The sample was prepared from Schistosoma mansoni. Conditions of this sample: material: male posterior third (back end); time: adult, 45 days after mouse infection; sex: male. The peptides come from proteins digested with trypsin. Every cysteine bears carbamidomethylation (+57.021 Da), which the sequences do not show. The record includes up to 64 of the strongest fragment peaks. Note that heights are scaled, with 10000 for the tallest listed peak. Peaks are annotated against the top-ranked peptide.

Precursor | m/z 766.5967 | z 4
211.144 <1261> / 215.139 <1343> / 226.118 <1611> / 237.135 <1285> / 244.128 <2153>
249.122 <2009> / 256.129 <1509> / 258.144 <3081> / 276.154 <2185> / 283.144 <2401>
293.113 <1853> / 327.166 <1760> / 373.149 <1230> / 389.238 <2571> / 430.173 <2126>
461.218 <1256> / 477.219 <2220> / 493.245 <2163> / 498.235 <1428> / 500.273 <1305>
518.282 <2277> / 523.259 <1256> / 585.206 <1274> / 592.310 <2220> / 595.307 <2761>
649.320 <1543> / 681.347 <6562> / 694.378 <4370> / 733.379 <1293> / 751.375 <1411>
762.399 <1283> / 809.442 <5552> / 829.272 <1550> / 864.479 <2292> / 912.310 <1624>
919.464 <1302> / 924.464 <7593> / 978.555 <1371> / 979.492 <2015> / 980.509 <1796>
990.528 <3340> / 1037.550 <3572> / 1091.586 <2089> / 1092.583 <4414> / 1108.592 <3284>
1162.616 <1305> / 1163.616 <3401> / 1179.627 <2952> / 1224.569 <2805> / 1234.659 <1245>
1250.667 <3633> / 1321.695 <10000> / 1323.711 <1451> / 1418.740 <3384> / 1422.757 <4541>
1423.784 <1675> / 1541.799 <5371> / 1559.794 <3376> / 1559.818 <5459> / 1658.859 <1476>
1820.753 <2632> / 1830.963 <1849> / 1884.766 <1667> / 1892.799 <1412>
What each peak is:
  1321.695 y12
  924.464 y7
  681.347 y5
  809.442 y6
  1559.818 y14
  1541.799 y14-H2O
  1422.757 y13
  1250.667 y11
  1037.550 y8
  1108.592 y9
  258.144 y2-H2O
  1179.627 y10
  1820.753 b17-CH4SO
  389.238 y3
  518.282 y4
  276.154 y2
  244.128 internal DK
  293.113 b5++
  1830.963 y17
  980.509 y18++
  1884.766 b17
  829.272 b7
  1658.859 y15
  500.273 y4-H2O
  1162.616 y10-NH3
  237.135 internal VH
  585.206 b5
Match: NADM[Oxidation]HEDM[Oxidation]QETAVHTAAAALDKYEIEK - confident
Modifications: oxidation on M4 and oxidation on M8
Precursor mass error: -0.7 ppm
Explained intensity: 54%
Bond coverage: 18 of 26
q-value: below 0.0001
Protein match: Probable dynein light chain (Q94748)
Position in protein: 10-36
Observed mass: 3062.358 Da
Order taken from the database: N1-H5, E6-D7, M8-Q9, T11-A12, E26-K27